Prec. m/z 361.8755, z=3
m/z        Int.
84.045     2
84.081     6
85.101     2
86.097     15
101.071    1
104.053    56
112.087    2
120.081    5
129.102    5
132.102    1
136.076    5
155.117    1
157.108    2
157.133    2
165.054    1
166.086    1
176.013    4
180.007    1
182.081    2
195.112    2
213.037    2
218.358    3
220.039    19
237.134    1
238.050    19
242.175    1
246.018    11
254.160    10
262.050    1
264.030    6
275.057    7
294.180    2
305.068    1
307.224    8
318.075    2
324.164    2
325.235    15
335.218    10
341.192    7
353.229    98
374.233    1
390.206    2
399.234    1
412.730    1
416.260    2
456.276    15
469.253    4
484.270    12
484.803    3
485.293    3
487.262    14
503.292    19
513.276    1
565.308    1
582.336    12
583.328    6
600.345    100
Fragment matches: immonium Q-NH3 (84.045), immonium L/I (86.097), immonium Q (101.071), immonium M (104.053), immonium R-NH3 (112.087), y1 (132.102), b2-NH3 (237.134), b2 (254.160), a3 (325.235), b3-H2O (335.218), internal PSR (341.192), b3 (353.229), y3-NH3 (399.234), b7^2 (412.730), y3 (416.260), a4 (456.276), internal PSRQ (469.253), b4 (484.270), y4 (503.292), y5-H2O (582.336), y5 (600.345)
Leading candidate: RPVMPSRQI
Estimated probability: 0.99
Modified residues: none
Formula: C46H82N16O12S
Matched intensity: 71%
Bonds covered: 7 of 8
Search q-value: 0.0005
From protein: FAS-associated factor 1 (FAF1, Q9UNN5)

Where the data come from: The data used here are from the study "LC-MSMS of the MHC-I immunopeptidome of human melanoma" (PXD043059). Organism of origin: Homo sapiens. Conditions of this sample: extract: MHC class I immunoprecipitated peptides. No protease was used to prepare these peptides. The spectra were recorded on orbitrap.